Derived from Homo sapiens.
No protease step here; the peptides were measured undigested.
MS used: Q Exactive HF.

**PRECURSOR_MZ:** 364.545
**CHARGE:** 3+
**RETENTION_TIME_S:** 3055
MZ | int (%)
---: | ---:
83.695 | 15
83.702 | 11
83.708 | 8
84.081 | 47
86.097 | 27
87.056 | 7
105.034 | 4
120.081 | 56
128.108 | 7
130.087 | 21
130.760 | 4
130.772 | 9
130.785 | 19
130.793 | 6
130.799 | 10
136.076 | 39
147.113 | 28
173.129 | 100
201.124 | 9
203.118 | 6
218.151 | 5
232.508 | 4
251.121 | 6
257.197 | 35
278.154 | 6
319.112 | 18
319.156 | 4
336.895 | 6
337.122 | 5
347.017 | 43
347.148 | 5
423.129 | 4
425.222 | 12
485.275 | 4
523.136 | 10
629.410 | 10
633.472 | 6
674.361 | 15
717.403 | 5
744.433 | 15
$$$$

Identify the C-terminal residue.
K (lysine).

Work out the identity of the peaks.
m/z 147.11: y1 +K
m/z 218.15: y2 +A
m/z 629.41: y6
m/z 744.43: y7 +D
m/z 201.12: b2 +SI
m/z 130.09: y1-NH3
m/z 173.13: a2
m/z 84.08: immonium K-NH3
m/z 86.10: immonium L/I
m/z 120.08: immonium F

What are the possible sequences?
SIFDGRVVAK
Reliability: 99%
Close rivals: none in contention

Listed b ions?
b2.

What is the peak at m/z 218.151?
The peak at m/z 218.151 is assigned to y2, which represents the last 2 residues (AK), charge 1+.

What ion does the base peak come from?
For m/z 173.129, the assignment is a2: the first 2 residues (SI), charge 1+, minus CO.